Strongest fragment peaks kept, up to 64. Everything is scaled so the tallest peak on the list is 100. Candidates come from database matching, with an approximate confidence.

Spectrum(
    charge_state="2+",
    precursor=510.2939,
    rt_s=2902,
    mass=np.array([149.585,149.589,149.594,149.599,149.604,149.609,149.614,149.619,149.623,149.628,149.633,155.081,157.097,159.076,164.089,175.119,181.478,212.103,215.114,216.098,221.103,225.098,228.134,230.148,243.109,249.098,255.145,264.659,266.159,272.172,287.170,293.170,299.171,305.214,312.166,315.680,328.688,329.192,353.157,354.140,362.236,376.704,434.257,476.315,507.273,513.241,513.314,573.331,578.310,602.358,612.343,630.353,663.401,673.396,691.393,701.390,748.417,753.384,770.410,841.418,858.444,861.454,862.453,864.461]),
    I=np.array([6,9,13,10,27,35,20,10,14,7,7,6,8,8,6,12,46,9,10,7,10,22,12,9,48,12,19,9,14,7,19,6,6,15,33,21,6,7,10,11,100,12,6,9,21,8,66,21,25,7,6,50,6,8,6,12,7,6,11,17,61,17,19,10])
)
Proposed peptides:
  (tmtpro)-SDAIGPR	very strong, 98%
Calculated monoisotopic mass: 1018.5732 Da
Mass error: +0.0 ppm
Explained intensity: 21%
Neutral mass: 1018.573 Da
Interpreted peaks:
  175.119 y1
  255.145 y2-NH3
  272.172 y2
  305.214 whole tag
  312.166 y3-NH3
  329.192 y3
  507.273 b2
  513.314 y5
  578.310 b3
  663.401 a4
  691.393 b4
  748.417 b5

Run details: Species in the dataset: Homo sapiens and Mus musculus. The sample: run type: fraction series; material: hippocampus; tmt channels: wild type and Crbn knockout mice (4 each); fraction: 14. Proteolytic enzyme: trypsin. Mass spectrometer Orbitrap Eclipse, fragmentation HCD.